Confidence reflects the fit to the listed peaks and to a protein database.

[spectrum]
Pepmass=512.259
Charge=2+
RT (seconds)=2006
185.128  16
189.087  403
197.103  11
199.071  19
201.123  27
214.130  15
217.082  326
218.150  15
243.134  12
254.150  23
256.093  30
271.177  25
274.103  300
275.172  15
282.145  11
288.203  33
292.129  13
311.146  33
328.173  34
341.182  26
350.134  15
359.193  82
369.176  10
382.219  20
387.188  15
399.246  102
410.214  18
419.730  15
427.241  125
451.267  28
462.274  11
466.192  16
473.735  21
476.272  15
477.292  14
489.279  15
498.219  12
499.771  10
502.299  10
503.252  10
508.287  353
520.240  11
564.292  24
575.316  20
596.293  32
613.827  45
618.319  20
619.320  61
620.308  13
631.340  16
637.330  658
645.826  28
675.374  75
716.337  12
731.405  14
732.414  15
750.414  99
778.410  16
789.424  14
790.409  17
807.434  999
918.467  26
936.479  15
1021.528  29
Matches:
- SEGIEGYIR (almost certain)
Modified residues: none
Molecular formula: C44H70N12O16
Calculated monoisotopic mass: 1022.5033 Da
Explained intensity: 78%
Cleavages seen: 7 of 8
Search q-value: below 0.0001
From protein: Glutamate synthase [NADH] (CTHT_0008270, G0S005)
Location: 655-663
Order taken from the database: I8-R9
Interpreted peaks:
m/z 807.434: y7+
m/z 637.330: y5+
m/z 189.087: a2+
m/z 508.287: y4+
m/z 217.082: b2+
m/z 274.103: b3+
m/z 750.414: y6+
m/z 359.193: a4+
m/z 619.320: y5-H2O+
m/z 288.203: y2+
m/z 256.093: b3-H2O+
m/z 451.267: y3+
m/z 918.467: y8-H2O+
m/z 271.177: y2-NH3+
m/z 199.071: b2-H2O+
m/z 790.409: y7-NH3+
m/z 387.188: b4+
m/z 936.479: y8+
m/z 350.134: internal EGY
m/z 789.424: y7-H2O+
m/z 620.308: y5-NH3+
m/z 498.219: b5-H2O+
m/z 243.134: internal IE
m/z 503.252: parent-H2O++
m/z 369.176: b4-H2O+
Likely also present: AISLKDKFENLGAK (3+, m/z 511.96): b2+ 185.128, y2+ 218.150, y3+ 275.172, y5+ 502.299, y6+ 631.340, y7+ 778.410, y9+ 1021.528

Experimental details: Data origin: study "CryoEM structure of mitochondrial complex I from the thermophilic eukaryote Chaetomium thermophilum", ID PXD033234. The sample was taken from Thermochaetoides thermophila. Purified complex I reduced with TCEP, alkylated with IAA, digested on S-Trap, C18 desalted; nanoLC on 50 cm C18 column, 45 min gradient, Orbitrap Fusion Lumos data-dependent HCD. enzyme=trypsin. The mass spectrometer used was Orbitrap Fusion Lumos, with HCD as the fragmentation method.